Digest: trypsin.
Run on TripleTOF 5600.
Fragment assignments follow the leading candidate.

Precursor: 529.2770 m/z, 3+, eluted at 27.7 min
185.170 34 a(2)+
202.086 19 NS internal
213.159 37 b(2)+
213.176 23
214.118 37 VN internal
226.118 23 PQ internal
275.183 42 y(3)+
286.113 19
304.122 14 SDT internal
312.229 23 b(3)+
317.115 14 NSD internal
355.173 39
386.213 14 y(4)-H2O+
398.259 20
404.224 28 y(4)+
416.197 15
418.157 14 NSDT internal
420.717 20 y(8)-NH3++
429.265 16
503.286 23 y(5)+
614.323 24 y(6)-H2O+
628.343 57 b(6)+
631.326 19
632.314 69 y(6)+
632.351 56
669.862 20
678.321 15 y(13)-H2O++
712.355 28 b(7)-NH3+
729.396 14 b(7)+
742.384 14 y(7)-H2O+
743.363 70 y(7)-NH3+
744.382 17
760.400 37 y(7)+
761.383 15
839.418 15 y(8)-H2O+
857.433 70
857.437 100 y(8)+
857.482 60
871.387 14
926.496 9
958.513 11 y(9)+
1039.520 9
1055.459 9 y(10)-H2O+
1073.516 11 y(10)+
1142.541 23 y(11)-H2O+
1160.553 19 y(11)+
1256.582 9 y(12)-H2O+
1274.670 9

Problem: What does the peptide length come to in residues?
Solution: A total of 15 residues.

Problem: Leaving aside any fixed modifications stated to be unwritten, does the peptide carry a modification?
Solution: None to report.

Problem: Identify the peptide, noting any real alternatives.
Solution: LVVNSDTPQEVEAGK (0.99)

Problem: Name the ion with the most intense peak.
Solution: The signal at m/z 857.437 corresponds to y(8)+, namely the last 8 residues (PQEVEAGK), charge 1+.

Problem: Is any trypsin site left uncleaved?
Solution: Zero.

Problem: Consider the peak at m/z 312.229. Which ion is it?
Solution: The peak at m/z 312.229 is the ion b(3)+, which here means the first 3 residues (LVV), charge 1+.

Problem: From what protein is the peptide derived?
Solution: Transmembrane 9 superfamily member (Zm00014a_011452, A0A8J8Y610, Zea mays), residues 229 to 243; number of other genes with the same peptide: 5.